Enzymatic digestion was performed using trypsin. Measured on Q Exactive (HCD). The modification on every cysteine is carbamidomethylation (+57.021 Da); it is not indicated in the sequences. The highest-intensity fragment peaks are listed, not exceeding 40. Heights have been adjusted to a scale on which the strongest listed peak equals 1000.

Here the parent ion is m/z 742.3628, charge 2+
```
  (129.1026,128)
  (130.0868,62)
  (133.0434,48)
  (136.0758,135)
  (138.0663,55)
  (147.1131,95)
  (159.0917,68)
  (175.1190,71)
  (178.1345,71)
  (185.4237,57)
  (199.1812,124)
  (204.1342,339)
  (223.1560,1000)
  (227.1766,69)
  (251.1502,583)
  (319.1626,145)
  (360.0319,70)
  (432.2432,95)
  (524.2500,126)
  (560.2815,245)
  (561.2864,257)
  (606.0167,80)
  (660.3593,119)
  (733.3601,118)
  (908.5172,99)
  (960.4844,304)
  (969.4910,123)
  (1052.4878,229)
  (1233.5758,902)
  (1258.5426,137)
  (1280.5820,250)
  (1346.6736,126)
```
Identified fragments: 223.1560 = a2, 1233.5758 = y11, 251.1502 = b2, 204.1342 = y2, 960.4844 = y8, 561.2864 = y5, 1280.5820 = b11, 1052.4878 = b9, 319.1626 = y3, 129.1026 = y1-H2O, 524.2500 = b5, 1346.6736 = y12, 660.3593 = y6, 733.3601 = p-H2O^2+, 432.2432 = y4, 147.1131 = y1, 159.0917 = immonium W, 130.0868 = y1-NH3
Likeliest peptide: HIGTDWNVEIDGK - 99%
Modified residues: none; Molecular formula: C65H98N18O22; Calculated monoisotopic mass: 1482.7103 Da; Matched intensity: 78%; Bond coverage: 9 of 12; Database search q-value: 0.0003; Precursor neutral mass: 1482.711 Da; Order not fixed by the main ion series: G3-D5, W6-N7